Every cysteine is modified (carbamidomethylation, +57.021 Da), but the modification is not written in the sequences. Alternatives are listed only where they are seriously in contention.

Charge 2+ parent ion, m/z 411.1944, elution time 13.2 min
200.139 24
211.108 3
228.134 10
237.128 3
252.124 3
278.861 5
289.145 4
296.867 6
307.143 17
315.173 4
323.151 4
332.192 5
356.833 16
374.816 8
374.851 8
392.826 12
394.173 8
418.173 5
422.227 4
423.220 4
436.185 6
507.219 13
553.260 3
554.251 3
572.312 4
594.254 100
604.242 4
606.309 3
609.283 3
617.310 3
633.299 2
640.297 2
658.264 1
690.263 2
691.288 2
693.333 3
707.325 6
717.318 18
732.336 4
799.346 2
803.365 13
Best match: NLSAECK
Estimated confidence: 95%
Formula: C32H56N10O13S
Monoisotopic mass: 820.3749 Da
Bonds covered: 4 of 6
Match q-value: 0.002
Residues whose order the peaks leave open: N1-L2, C6-K7
Identified fragments: 200.139: a2, 211.108: b2-17, 228.134: b2, 307.143: y2, 418.173: y3-18, 436.185: y3, 507.219: y4, 594.254: y5

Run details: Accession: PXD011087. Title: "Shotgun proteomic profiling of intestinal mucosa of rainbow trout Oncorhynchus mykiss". The sample derives from Oncorhynchus mykiss. Recorded for this sample: material: posterior intestinal mucosa; treatment: Yersinia ruckeri biotype 1 (CSF007-82) bath exposure; time: 3 days post exposure; extract: FASP tryptic digest. The digesting enzyme was trypsin. MS used: TripleTOF 5600.